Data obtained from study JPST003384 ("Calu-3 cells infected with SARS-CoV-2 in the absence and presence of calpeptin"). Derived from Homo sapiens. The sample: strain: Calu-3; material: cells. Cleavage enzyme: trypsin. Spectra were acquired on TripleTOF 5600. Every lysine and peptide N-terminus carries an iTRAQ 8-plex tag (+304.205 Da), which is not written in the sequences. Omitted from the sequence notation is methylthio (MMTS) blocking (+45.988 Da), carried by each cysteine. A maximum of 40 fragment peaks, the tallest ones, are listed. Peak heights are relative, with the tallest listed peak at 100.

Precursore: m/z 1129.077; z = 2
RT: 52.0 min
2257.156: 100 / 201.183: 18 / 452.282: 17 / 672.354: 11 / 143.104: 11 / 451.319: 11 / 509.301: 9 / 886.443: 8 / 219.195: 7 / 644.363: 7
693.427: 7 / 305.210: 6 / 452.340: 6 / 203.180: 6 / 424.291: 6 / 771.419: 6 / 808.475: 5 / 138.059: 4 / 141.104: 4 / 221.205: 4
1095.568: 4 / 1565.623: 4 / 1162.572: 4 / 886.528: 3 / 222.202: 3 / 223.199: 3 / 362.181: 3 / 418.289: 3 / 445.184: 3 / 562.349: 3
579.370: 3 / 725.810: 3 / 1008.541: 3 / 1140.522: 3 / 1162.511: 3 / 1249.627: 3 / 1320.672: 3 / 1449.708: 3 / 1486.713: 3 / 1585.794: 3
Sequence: FGYVDFESAEDLEK [99%]
Chemical formula: C89[13C]14H153N21[15N]2O33 | Backbone bonds with an ion: 8 of 13 | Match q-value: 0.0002 | Protein: Nucleolin (NCL, P19338) | Protein positions: 349-362 | Species: Homo sapiens
Interpreted peaks:
- 451.319: y1
- 808.475: y4
- 1008.541: y6
- 1095.568: y7
- 1486.713: y10
- 1585.794: y11
- 452.282: b1
- 509.301: b2
- 672.354: b3
- 1162.572: b7
- 1249.627: b8
- 1449.708: b10
- 562.349: y2-H2O
- 424.291: a1
- 644.363: a3
- 2257.156: precursor
- 305.210: intact tag